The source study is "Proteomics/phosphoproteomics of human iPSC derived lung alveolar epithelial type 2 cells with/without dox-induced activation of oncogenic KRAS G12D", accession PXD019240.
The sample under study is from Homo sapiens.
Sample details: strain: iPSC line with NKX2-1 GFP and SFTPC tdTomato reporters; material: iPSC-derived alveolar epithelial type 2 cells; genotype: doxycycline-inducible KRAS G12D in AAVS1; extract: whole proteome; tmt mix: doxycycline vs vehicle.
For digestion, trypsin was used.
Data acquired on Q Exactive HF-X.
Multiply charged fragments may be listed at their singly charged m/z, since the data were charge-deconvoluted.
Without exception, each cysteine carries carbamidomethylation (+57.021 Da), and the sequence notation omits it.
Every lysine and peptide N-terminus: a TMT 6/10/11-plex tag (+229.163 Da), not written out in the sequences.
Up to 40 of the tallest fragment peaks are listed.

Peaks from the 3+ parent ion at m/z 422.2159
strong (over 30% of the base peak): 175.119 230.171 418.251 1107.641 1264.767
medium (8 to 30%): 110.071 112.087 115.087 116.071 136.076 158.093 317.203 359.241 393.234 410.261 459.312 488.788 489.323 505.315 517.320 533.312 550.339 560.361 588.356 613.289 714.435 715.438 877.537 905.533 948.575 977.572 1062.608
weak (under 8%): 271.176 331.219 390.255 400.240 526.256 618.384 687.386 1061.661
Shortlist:
* STVASM[+15.9949]MHR 0.65
* STVASMM[+15.9949]HR 0.30
The doubt is over which residue is modified.
What each peak is (best match):
| m/z | ion |
|---|---|
| 110.071 | Imm-H |
| 112.087 | Imm-R-NH3 |
| 158.093 | y1-NH3 |
| 175.119 | y1 |
| 230.171 | cleaved tag |
| 317.203 | b1 |
| 390.255 | a2 |
| 400.240 | b2-H2O |
| 418.251 | b2 |
| 489.323 | a3 |
| 517.320 | b3 |
| 526.256 | y4-CH4SO |
| 560.361 | a4 |
| 588.356 | b4 |
| 613.289 | y5-CH4SO |